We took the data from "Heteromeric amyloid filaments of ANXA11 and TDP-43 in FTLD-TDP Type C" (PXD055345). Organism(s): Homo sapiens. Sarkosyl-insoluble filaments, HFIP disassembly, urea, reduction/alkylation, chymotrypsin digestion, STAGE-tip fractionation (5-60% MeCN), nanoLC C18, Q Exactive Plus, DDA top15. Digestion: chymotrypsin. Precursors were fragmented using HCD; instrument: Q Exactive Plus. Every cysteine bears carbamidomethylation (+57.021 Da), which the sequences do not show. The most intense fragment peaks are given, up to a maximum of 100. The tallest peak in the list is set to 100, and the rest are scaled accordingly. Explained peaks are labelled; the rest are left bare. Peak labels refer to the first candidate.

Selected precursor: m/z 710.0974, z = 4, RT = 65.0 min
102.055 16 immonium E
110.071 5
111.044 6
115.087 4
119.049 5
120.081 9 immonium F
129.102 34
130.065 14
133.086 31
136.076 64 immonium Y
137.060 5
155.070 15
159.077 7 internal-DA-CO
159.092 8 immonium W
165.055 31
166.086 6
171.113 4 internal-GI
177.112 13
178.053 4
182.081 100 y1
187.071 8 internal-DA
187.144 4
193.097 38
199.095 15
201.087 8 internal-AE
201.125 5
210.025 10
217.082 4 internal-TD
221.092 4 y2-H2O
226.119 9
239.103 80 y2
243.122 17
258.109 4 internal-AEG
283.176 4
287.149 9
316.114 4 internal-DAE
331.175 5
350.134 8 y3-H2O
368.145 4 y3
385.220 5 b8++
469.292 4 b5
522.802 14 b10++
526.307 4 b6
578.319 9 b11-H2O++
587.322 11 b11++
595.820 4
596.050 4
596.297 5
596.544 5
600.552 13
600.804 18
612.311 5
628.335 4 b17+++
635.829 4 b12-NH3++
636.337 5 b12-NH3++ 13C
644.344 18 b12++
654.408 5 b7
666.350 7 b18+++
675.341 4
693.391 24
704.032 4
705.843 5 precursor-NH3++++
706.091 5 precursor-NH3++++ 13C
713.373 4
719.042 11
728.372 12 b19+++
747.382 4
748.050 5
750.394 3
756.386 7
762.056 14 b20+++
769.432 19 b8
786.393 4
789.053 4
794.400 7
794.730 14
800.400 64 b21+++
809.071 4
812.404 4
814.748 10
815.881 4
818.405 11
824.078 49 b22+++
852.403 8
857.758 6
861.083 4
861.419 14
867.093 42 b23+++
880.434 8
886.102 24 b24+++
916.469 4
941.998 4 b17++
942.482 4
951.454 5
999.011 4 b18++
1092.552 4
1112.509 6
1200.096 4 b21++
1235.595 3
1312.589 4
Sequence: RAAGIGKDFKENPNLRDNWTDAEGY
Confidence: near certain, 99%
Elemental formula: C123H185N37O41; Monoisotopic mass: 2836.3529 Da; Precursor error: +2.7 ppm; Matched intensity: 55%; Cleavages seen: 15 of 24; Protein: Serine/threonine-protein kinase PRP4 homolog (PRP4K, Q13523); Order taken from the database: R1-I5, F9-K10, P13-D17